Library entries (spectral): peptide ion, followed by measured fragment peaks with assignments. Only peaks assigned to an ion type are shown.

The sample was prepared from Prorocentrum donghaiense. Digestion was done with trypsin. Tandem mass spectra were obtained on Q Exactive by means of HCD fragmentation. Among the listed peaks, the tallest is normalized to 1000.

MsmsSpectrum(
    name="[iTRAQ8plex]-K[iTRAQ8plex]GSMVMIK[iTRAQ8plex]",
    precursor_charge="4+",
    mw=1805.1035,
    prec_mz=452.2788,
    mz_values=np.array([104.053, 305.208, 369.256, 397.763, 432.274, 441.280, 497.794, 506.802, 556.335, 564.396]),
    intensity_values=np.array([764, 147, 323, 307, 670, 912, 137, 1000, 412, 422]),
    label=["imm M", "cleaved tag", "b1^2", "b2^2", "b3-H2O^2", "b3^2", "b4-H2O^2", "b4^2", "b5^2", "y2"]
)
Probability correct: 90%

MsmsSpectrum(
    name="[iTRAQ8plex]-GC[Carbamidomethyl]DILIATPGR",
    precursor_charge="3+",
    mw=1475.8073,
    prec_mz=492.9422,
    mz_values=np.array([112.087, 158.092, 175.118, 305.210, 312.166, 329.193, 362.229, 430.240, 483.266, 501.277, 614.362, 637.287, 727.443, 750.369, 863.445]),
    intensity_values=np.array([111, 204, 539, 281, 312, 158, 125, 133, 56, 454, 348, 1000, 114, 258, 57]),
    label=["imm R-NH3", "y1-NH3", "y1", "cleaved tag", "y3-NH3", "y3", "b1", "y4", "y5-H2O", "y5", "y6", "b3", "y7", "b4", "b5"]
)
Probability correct: 99%

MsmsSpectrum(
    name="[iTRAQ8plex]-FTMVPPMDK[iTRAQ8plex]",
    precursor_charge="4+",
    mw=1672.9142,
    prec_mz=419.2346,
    mz_values=np.array([104.053, 195.112, 201.105, 205.100, 229.100, 233.095, 305.209, 326.152, 344.127, 397.721, 424.282, 441.180, 446.246, 451.316, 452.274, 525.329, 535.316, 553.325, 566.342, 656.370, 666.356, 684.365, 697.379, 765.420, 783.438, 794.433]),
    intensity_values=np.array([1000, 93, 404, 199, 172, 128, 332, 94, 259, 342, 222, 331, 446, 777, 773, 118, 868, 901, 844, 238, 441, 934, 387, 107, 144, 247]),
    label=["imm M", "internal-PP", "internal-PM-CO", "internal-TM-CO", "internal-PM", "internal-TM", "cleaved tag", "internal-PPM", "internal-PMD", "y4^2", "a1", "internal-PPMD", "y5^2", "y1", "b1", "a2", "b2-H2O", "b2", "y2", "a3", "b3-H2O", "b3", "y3", "b4-H2O", "b4", "y4"]
)
Probability correct: 99%

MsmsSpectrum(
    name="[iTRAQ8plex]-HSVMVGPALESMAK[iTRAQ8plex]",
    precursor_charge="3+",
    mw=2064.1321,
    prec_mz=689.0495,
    mz_values=np.array([102.055, 104.053, 110.071, 127.087, 141.102, 155.081, 169.097, 221.638, 226.118, 243.133, 256.149, 265.155, 305.211, 305.683, 314.688, 380.208, 429.743, 442.269, 451.316, 458.252, 506.779, 522.353, 529.302, 542.298, 610.357, 628.367, 653.392, 740.425, 759.410, 858.481, 869.462, 915.495, 982.549, 1055.587, 1083.591]),
    intensity_values=np.array([71, 228, 325, 100, 453, 391, 391, 257, 453, 70, 238, 395, 279, 141, 537, 617, 101, 461, 799, 921, 408, 1000, 310, 623, 86, 410, 322, 655, 724, 711, 137, 750, 116, 81, 274]),
    label=["imm E", "imm M", "imm H", "internal-GP-CO", "internal-PA-CO", "internal-GP", "internal-PA", "b1^2", "internal-GPA", "internal-LE", "b2-H2O^2", "b2^2", "cleaved tag", "b3-H2O^2", "b3^2", "b4^2", "b5^2", "b1", "y1", "b6^2", "b7^2", "y2", "b2", "b8^2", "b3-H2O", "b3", "y3", "y4", "b4", "b5", "y5", "b6", "y6", "a8", "b8"]
)
Probability correct: 99%